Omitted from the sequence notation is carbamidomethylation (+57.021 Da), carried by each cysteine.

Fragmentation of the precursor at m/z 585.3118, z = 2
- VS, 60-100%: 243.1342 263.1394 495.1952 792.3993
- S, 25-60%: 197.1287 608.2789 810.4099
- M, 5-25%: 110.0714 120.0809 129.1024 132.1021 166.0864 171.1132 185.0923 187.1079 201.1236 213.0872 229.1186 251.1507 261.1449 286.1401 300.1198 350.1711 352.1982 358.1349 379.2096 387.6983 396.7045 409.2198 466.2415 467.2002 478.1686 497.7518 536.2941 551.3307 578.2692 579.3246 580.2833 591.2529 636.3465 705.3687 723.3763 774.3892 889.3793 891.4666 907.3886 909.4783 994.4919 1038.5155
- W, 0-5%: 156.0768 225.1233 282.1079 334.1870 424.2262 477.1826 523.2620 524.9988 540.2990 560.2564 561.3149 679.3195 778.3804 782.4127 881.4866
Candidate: ITHGGLGSSVEL 99%
Molecular formula: C50H84N14O18 | Share of listed intensity explained: 41% | Bonds covered: 9 of 11 | Protein match: UDP-glucuronosyltransferase (ugt-16, G5EGK7) | Protein's organism: Caenorhabditis elegans | Stretches of unproven order: I1-H3
What each peak is:
132.1021 → y1 +L
261.1449 → y2 +E
352.1982 → b3 +ITH
409.2198 → b4 +G
466.2415 → b5 +G
579.3246 → b6 +L
636.3465 → b7 +G
723.3763 → b8 +S
810.4099 → b9 +S
909.4783 → b10 +V
1038.5155 → b11 +E
243.1342 → y2-H2O
197.1287 → b2-H2O
334.1870 → b3-H2O
561.3149 → b6-H2O
705.3687 → b8-H2O
792.3993 → b9-H2O
396.7045 → b9-H2O++
891.4666 → b10-H2O
551.3307 → a6
782.4127 → a9
881.4866 → a10
110.0714 → imm(H)

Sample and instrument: The biological source of the sample is Caenorhabditis elegans. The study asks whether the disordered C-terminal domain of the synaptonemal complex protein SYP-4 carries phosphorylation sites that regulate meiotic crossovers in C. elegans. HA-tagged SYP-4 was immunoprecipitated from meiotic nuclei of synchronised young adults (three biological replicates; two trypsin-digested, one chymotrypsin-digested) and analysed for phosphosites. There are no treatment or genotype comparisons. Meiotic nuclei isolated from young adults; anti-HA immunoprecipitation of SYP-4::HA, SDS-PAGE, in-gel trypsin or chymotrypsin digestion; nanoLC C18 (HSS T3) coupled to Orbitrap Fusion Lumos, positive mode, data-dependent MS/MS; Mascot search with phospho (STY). Sample details: strain: syp-4::ha(ie29); gfp::cosa-1(meIs8); genotype: HA-tagged SYP-4, GFP-tagged COSA-1; material: meiotic nuclei from germline; time: young adult (48 hours after L1); medium: peptone-enriched nematode growth medium with E. coli OP50; treatment: bait: anti-HA antibody (SYP-4::HA); extract: anti-HA immunoprecipitation, in-gel digestion. Digestion protease: chymotrypsin.